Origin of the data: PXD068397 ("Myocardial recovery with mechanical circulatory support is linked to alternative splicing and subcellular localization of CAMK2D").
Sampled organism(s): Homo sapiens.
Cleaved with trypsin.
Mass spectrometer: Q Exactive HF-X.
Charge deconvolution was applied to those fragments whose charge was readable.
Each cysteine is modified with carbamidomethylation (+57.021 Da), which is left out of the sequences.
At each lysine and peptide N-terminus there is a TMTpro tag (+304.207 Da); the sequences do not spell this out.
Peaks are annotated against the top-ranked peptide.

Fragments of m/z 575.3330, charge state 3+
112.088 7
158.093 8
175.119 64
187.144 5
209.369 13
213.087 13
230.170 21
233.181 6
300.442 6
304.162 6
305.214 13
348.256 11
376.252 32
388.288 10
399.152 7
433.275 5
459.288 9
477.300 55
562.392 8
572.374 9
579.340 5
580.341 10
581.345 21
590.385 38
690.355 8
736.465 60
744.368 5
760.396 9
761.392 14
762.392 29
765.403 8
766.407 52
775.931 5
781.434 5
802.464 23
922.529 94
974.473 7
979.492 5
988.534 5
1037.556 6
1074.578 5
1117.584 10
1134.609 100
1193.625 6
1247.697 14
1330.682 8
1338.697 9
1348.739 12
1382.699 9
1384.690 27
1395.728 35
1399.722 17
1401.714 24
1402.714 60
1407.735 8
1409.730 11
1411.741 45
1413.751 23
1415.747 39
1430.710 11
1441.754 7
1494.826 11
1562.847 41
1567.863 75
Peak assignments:
| m/z | ion |
|---|---|
| 175.119 | y1 |
| 304.162 | y2 |
| 736.465 | y3 |
| 922.529 | y5 |
| 1037.556 | y6 |
| 1134.609 | y7 |
| 1247.697 | y8 |
| 1348.739 | y9 |
| 376.252 | b1 |
| 477.300 | b2 |
| 590.385 | b3 |
| 802.464 | b5 |
| 988.534 | b7 |
| 158.093 | y1-17 |
| 1117.584 | y7-17 |
| 459.288 | b2-18 |
| 572.374 | b3-18 |
| 348.256 | a1 |
| 562.392 | a3 |
| 213.087 | int(PD) |
| 399.152 | int(PDAD) |
| 112.088 | immonium R-17 |
| 305.214 | tag ion |
Assignment: ATLPDADKER
Probability: 99%
From protein: Alpha-actinin-1 (ACTN1, P12814) | Location: 556-565 | Species: Homo sapiens | Order not shown by the fragments: A6-D7